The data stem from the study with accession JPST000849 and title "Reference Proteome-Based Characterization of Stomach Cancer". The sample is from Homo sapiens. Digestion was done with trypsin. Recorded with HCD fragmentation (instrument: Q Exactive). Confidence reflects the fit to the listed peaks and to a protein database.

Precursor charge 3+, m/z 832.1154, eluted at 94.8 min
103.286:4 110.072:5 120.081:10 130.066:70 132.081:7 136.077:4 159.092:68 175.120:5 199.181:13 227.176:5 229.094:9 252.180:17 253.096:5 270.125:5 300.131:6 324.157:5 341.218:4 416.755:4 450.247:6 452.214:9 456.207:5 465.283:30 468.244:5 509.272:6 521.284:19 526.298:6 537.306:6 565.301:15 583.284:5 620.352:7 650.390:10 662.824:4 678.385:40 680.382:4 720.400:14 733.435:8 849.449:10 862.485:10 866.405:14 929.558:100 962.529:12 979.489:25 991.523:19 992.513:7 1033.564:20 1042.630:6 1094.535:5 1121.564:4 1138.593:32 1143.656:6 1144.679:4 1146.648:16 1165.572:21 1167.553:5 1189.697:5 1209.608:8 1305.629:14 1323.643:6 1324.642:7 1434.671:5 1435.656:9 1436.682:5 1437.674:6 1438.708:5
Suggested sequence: LVEQHGSDIWWTLPPEQLLPK[Label:13C(6)15N(2)] (highly likely, 90%)
Calculated mass: 2493.3147 Da
Mass error: +3.9 ppm
Share of listed intensity explained: 46%
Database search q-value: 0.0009
Taxon: Homo sapiens
Observed mass: 2493.324 Da
Interpreted peaks:
y_8	929.558
Imm-W	159.092
int. PPEQLL	678.385
y_8^2	465.283
b_9	979.489
b_10	1165.572
y_2	252.180
int. PPEQL	565.301
b_8	866.405
int. PPEQ	452.214
b_12-NH3	1435.656
y_9	1042.630
Imm-H	110.072
b_10^2	583.284
int. PEQL	468.244
b_6-NH3^2	324.157
b_12-H2O	1434.671
y_7^2	416.755